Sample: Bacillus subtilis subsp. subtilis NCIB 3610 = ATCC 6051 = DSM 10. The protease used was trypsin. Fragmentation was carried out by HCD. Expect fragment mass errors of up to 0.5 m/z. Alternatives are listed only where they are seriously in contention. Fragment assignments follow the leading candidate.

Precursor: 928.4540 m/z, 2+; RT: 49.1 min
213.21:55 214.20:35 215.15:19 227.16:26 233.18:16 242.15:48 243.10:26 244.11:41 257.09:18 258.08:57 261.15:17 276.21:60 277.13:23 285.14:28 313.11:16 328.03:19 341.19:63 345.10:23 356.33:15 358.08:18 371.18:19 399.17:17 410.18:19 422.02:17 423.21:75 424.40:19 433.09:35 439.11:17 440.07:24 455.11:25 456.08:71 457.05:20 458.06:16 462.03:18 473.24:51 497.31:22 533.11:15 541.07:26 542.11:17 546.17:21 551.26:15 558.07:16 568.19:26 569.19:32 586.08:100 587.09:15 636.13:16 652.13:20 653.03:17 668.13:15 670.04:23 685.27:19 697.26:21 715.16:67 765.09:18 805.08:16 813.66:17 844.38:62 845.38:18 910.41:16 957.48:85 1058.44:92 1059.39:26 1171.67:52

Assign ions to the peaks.
y2 (276.21), y3 (423.21), y4 (586.08), y5 (715.16), y6 (844.38), y7 (957.48), y8 (1058.44), y9 (1171.67), b2 (213.21), b3 (341.19), b4 (456.08), b6 (685.27), y4-H2O (568.19), y5-H2O (697.26), b4-NH3 (439.11), b6-NH3 (668.13), a3 (313.11), y3 M+1 (424.40), b4 M+1 (457.05), y4 M+1 (587.09), y6 M+1 (845.38), y8 M+1 (1059.39)

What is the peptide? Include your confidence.
VIQDNDLTLEEYFEK
Chance of being right: 99%
Alternative assignments: none

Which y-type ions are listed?
y2, y3, y4, y5, y6, y7, y8 and y9.

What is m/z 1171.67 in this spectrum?
The identity of the m/z 1171.67 peak is y9: the last 9 residues (LTLEEYFEK), charge 1+.

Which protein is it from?
Putative carboxypeptidase YodJ (yodJ, O34866), residues 255 to 269.

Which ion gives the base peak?
The peak at m/z 586.08 is y4: the last 4 residues (YFEK), charge 1+.